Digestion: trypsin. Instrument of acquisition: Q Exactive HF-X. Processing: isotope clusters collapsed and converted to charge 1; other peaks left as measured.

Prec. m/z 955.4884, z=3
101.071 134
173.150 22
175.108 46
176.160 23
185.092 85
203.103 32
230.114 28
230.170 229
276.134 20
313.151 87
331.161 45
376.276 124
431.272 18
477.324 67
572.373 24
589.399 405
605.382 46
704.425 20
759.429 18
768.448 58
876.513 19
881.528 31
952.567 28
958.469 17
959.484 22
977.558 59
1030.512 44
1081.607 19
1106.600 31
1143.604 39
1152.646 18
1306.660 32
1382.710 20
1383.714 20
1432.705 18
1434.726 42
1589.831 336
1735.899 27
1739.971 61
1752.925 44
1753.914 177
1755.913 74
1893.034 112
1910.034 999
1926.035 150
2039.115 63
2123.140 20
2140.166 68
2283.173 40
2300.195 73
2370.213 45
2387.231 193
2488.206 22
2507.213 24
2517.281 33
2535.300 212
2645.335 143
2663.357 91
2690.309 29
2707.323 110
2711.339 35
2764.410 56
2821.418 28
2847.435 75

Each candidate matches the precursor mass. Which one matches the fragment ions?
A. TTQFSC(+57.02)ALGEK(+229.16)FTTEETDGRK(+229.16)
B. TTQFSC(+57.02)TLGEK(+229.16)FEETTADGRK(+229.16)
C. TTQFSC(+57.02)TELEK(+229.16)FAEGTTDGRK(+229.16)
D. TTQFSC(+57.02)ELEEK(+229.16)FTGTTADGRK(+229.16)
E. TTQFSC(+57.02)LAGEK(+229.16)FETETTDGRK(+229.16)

It is B, TTQFSC(+57.02)TLGEK(+229.16)FEETTADGRK(+229.16). Number of matched b and y ions: 9 for A, 15 for B, 10 for C, 10 for D and 9 for E.

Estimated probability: 0.99
Fragment annotation:
* 101.071 = immonium Q
* 175.108 = a2
* 185.092 = b2-H2O
* 203.103 = b2
* 230.170 = whole tag
* 313.151 = b3-H2O
* 331.161 = b3
* 376.276 = y1
* 572.373 = y3-NH3
* 589.399 = y3
* 704.425 = y4
* 876.513 = y6
* 977.558 = y7
* 1106.600 = y8
* 1382.710 = y10
* 1383.714 = y10 M+1
* 1739.971 = y11
* 1926.035 = y13
* 2039.115 = y14
* 2123.140 = y15-NH3
* 2140.166 = y15
* 2283.173 = y16-NH3
* 2300.195 = y16
* 2370.213 = y17-NH3
* 2387.231 = y17
* 2517.281 = y18-NH3
* 2645.335 = y19-NH3